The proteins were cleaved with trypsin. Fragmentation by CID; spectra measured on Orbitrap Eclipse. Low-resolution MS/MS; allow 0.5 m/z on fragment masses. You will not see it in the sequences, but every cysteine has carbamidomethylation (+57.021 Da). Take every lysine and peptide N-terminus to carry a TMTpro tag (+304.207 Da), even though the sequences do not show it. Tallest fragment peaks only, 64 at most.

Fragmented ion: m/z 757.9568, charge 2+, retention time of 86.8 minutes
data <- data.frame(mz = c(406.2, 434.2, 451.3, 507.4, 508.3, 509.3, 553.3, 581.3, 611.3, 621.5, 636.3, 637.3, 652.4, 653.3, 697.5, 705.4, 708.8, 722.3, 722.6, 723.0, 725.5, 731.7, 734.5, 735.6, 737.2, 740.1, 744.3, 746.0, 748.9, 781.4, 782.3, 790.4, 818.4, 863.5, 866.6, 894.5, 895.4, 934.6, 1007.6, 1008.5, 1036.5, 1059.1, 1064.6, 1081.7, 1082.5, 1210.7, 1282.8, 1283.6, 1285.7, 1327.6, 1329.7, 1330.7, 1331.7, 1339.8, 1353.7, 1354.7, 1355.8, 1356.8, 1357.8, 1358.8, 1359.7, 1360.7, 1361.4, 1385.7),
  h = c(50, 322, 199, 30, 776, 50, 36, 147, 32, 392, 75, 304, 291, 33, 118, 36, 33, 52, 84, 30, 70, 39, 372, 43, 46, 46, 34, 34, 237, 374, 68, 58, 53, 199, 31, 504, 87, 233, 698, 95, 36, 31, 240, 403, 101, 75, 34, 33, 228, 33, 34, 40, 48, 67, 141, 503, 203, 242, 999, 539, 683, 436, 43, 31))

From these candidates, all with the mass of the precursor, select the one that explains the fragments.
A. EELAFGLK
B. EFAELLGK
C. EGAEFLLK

Candidate B. The b and y ions that match come to 6 for A, 14 for B and 4 for C.

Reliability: very high
Ions assigned:
406.2,a1
434.2,b1
451.3,y1
508.3,y2
509.3,y2 iso1
553.3,a2
581.3,b2
621.5,y3
652.4,b3
653.3,b3 iso1
734.5,y4
735.6,y4 iso1
748.9,p-H2O++
781.4,b4
782.3,b4 iso1
863.5,y5
894.5,b5
895.4,b5 iso1
934.6,y6
1007.6,b6
1008.5,b6 iso1
1064.6,b7
1081.7,y7
1082.5,y7 iso1